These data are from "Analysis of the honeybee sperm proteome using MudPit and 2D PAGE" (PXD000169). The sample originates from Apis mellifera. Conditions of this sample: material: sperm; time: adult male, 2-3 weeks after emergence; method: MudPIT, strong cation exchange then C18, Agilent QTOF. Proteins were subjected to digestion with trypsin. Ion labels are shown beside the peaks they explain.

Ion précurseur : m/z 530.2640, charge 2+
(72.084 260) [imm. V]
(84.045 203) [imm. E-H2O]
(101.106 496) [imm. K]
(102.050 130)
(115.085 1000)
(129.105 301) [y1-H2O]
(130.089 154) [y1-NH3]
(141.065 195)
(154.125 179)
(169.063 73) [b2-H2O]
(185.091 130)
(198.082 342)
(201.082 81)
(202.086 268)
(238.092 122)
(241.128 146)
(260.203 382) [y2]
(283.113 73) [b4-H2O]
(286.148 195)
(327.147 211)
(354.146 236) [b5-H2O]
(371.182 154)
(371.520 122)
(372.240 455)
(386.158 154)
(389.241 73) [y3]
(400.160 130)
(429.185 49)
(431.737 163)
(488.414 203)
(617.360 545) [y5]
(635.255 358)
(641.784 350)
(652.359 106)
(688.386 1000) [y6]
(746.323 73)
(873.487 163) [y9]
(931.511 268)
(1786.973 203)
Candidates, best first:
1. EGGGAAEVELK (prob. 90%)
Modified residues: none
Calculated monoisotopic mass: 1058.5244 Da
Mass error: -10.3 ppm
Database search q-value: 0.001
Protein match: Pyruvate kinase (LOC552007, A0A7M7LRZ9)
Position in protein: 168-178
Species: Apis mellifera
Cleavage: one end was not made by the enzyme
Residues the ladder does not order: E1-G2, G3-A5, E7-V8, L10-K11